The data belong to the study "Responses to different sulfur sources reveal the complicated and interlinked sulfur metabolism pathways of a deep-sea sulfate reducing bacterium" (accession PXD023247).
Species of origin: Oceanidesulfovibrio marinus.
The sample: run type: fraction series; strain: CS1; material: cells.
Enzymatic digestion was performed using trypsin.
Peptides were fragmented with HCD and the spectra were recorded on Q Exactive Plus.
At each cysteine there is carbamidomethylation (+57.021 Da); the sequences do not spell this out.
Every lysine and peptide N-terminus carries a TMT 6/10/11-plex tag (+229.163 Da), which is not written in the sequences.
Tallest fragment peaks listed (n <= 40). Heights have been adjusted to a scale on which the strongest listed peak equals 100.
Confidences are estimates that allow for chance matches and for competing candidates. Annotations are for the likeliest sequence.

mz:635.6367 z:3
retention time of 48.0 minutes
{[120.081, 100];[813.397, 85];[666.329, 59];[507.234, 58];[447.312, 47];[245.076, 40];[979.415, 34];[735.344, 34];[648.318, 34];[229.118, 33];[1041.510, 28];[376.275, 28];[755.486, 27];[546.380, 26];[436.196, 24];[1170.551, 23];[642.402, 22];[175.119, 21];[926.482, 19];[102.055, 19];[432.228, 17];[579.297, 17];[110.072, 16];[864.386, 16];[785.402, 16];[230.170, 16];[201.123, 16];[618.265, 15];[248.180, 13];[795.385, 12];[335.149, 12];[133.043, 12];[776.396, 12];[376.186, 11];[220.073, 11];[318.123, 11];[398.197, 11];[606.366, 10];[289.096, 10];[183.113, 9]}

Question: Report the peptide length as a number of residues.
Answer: 14 amino acid residues.

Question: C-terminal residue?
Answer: The residue is arginine (R).

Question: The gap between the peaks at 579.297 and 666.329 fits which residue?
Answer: The spacing comes out at 87.032. That corresponds to serine (S), residue mass 87.032.

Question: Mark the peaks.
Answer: imm(F) 120.08; b5 813.40; b4 666.33; y4 507.23; int. DE 245.08; y8 979.42; y6 735.34; b4-H2O 648.32; int. LD 229.12; b7 1041.51; y3 436.20; b8 1170.55; y1 175.12; b6 926.48; imm(E) 102.06; b2 432.23; b3 579.30; y7 864.39; a5 785.40; whole tag 230.17; int. LD-CO 201.12; y5-H2O 618.27; b5-H2O 795.39; y2 335.15; imm(C(cam)) 133.04; int. FLD 376.19; y2-NH3 318.12

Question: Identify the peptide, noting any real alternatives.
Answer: SDFSFLDEVEATCR 0.99